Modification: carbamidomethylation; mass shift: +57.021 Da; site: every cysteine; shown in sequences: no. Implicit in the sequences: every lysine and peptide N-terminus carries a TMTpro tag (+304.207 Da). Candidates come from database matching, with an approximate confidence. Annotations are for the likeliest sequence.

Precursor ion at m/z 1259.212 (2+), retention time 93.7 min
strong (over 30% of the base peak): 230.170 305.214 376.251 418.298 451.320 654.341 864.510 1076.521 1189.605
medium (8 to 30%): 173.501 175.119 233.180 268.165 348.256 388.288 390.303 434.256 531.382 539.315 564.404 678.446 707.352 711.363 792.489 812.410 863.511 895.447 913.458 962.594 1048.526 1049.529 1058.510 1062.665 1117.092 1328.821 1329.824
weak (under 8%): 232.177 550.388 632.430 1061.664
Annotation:
| m/z | ion |
|---|---|
| 268.17 | internal LPG |
| 305.21 | whole tag |
| 348.26 | a1 |
| 376.25 | b1 |
| 451.32 | y1 |
| 539.32 | b2 |
| 564.40 | y2 |
| 654.34 | b3 |
| 678.45 | y3 |
| 711.36 | b4 |
| 792.49 | y4 |
| 812.41 | b5 |
| 895.45 | b6-H2O |
| 913.46 | b6 |
| 962.59 | y6 |
| 1048.53 | a7 |
| 1049.53 | a7 iso1 |
| 1058.51 | b7-H2O |
| 1061.66 | y7 |
| 1062.67 | y7 iso1 |
| 1076.52 | b7 |
| 1189.61 | b8 |
| 1328.82 | y10 |
| 1329.82 | y10 iso1 |
Interpretation: AYDGTTYLPGIVGLNNIK
Confidence in the match: 99%
Chemical formula: C103[13C]14H187N23[15N]4O33
Calculated monoisotopic mass: 2516.4136 Da
Cleavages seen: 14 of 17
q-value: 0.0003
From protein: Ubiquitin carboxyl-terminal hydrolase 39 (Usp39, A6IAA2)
Precursor neutral mass: 2516.409 Da
Order not fixed by the main ion series: P9-I11, G13-L14

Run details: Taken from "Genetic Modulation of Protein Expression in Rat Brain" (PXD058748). The sample was prepared from Rattus norvegicus. Experimental condition: material: whole brain. Digestion of the proteins employed trypsin. How were the spectra acquired? On Orbitrap Fusion, using HCD.